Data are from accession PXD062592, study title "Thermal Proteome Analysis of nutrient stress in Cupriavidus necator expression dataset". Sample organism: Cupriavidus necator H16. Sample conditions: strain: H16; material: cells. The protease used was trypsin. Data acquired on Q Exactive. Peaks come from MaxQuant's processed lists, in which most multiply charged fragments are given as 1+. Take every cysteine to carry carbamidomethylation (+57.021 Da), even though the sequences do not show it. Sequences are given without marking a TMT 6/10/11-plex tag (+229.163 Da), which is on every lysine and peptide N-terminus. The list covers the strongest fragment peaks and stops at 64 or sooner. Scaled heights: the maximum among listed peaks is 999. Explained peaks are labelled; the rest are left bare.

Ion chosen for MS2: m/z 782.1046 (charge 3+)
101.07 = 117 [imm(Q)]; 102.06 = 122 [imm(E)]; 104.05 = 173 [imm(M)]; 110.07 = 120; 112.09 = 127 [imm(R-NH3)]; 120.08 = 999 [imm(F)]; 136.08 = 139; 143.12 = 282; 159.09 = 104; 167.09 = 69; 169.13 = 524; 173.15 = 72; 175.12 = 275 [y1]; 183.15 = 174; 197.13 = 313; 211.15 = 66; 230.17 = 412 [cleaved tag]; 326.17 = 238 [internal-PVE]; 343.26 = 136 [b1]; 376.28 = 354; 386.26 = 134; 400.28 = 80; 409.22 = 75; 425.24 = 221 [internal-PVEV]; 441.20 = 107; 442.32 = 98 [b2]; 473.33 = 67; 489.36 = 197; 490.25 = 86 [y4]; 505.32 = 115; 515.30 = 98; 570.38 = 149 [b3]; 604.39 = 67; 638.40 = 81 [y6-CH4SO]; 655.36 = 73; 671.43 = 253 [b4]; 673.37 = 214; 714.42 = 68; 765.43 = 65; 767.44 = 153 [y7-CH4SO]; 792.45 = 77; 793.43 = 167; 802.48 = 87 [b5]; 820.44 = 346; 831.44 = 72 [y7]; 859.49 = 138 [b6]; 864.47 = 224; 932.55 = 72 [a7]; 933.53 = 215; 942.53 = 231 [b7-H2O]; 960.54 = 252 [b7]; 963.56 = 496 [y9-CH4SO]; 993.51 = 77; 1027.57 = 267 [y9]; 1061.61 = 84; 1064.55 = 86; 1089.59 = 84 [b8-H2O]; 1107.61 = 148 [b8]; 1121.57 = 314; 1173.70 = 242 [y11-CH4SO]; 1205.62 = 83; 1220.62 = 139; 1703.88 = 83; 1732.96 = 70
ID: LVQTMGTFPLPVEVIPM[Oxidation]AR [99%]
Mass error: +1.0 ppm
Bonds covered: 12 of 18
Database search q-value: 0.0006
Source protein: Ribose-5-phosphate isomerase A (rpiA, Q0K980)
Position in protein: 126-144